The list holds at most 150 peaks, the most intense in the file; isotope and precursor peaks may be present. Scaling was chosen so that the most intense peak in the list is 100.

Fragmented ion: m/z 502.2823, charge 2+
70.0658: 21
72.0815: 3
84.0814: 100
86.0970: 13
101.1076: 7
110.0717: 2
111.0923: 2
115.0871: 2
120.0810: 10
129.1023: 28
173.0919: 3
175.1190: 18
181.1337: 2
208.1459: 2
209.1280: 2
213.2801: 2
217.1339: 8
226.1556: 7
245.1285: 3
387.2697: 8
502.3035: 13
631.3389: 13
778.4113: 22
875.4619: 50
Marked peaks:
  70.0658 imm(P)
  72.0815 imm(V)
  84.0814 imm(K-NH3)
  86.0970 imm(L/I)
  101.1076 a1
  120.0810 imm(F)
  175.1190 y1
  208.1459 b2-H2O
  209.1280 b2-NH3
  217.1339 int(PF-CO)
  226.1556 b2
  245.1285 int(PF)
  387.2697 y3
  631.3389 y5
  778.4113 y6
  875.4619 y7
Interpretation: KPFEDVIR (99%)
Precursor mass error: +0.2 ppm; Explained intensity: 84%

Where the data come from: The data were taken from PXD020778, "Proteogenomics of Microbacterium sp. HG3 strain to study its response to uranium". Taxonomy: Microbacterium sp. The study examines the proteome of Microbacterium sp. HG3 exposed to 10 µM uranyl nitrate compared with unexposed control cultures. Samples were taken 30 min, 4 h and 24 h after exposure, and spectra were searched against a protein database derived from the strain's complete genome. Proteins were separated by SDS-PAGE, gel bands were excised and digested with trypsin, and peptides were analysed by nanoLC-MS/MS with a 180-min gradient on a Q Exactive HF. Recorded for this sample: strain: HG3. The digestion used trypsin. Mass spectrometer used: Q Exactive HF.